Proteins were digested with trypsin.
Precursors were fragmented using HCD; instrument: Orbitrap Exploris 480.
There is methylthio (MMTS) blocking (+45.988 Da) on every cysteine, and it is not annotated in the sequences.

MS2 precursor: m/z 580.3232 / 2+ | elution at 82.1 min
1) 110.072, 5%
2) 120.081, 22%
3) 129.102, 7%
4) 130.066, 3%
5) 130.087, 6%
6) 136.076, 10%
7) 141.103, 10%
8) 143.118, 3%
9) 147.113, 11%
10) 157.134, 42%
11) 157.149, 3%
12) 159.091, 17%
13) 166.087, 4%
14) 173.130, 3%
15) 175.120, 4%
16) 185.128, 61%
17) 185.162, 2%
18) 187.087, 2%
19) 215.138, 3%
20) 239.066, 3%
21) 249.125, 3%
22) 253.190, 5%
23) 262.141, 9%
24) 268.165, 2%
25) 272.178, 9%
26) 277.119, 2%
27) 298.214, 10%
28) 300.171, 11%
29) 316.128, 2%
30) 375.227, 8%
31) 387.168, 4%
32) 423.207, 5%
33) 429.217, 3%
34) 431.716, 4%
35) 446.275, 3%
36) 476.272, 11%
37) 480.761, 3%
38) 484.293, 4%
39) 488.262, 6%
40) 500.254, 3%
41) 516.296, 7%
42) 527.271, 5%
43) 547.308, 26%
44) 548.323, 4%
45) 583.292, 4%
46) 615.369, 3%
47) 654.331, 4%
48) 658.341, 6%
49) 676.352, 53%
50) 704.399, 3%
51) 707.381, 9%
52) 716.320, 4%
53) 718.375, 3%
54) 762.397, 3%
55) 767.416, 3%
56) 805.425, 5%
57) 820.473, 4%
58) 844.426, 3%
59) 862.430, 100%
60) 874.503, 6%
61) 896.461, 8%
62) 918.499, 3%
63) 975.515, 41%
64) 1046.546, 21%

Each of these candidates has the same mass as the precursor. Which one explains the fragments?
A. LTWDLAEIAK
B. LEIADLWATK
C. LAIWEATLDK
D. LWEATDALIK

Best fit: C

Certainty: 0.99
Fragment ions: 129.102 y1-H2O | 130.087 y1-NH3 | 147.113 y1 | 157.134 a2 | 159.091 imm(W) | 185.128 b2 | 215.138 internal TL | 262.141 y2 | 272.178 internal IW-CO | 298.214 b3 | 300.171 internal IW | 316.128 internal WE | 375.227 y3 | 387.168 internal WEA | 423.207 y7-NH3++ | 429.217 internal IWE | 431.716 y7++ | 476.272 y4 | 484.293 b4 | 488.262 y8++ | 500.254 internal AIWE | 547.308 y5 | 658.341 y6-H2O | 676.352 y6 | 767.416 b7-H2O | 844.426 y7-H2O | 862.430 y7 | 975.515 y8 | 1046.546 y9